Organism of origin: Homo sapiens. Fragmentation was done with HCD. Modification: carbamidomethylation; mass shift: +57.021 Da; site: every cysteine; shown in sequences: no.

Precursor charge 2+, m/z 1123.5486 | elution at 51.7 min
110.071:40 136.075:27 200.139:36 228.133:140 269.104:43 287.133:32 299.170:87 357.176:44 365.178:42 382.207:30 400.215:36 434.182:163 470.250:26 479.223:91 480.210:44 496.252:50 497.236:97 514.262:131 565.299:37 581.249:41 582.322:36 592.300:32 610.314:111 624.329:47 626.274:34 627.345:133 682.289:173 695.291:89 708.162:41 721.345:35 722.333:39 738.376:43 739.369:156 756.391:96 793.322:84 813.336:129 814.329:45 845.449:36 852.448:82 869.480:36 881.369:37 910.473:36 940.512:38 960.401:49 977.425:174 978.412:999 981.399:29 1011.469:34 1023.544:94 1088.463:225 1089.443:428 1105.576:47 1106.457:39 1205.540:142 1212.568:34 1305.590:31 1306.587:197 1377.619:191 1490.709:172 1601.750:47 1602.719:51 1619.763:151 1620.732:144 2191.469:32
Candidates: {"LNATNIELATVQPGQ[+0.9840]NFHMF": "strong"}
Modified residues: deamidation on Q15; Formula: C100H152N26O31S; Theoretical neutral mass: 2245.0838 Da; Matched intensity: 73%; Protein: Proteasome subunit alpha type-5 (PSMA5, P28066); Position in protein: 210-229; Order taken from the database: L1-N2, G14-Q15, H18-F20
Fragment ions:
y(3): 434.18
y(4): 581.25
y(5): 695.29
y(7): 881.37
y(8): 978.41
y(9): 1106.46
y(10): 1205.54
y(11): 1306.59
y(12): 1377.62
y(13): 1490.71
y(14): 1619.76
b(2): 228.13
b(3): 299.17
b(4): 400.22
b(5): 514.26
b(6): 627.35
b(7): 756.39
b(8): 869.48
b(9): 940.51
y(9)-NH3: 1089.44
y(14)-H2O: 1601.75
y(14)-NH3: 1602.72
b(4)-H2O: 382.21
b(5)-H2O: 496.25
b(5)-NH3: 497.24
b(6)-NH3: 610.31
b(7)-H2O: 738.38
b(7)-NH3: 739.37
b(8)-NH3: 852.45
b(10)-H2O: 1023.54
a(2): 200.14
internal-HM: 269.10
internal-NAT: 287.13
internal-NIE: 357.18
internal-PGQ[+0.9840]NFH: 682.29
imm H: 110.07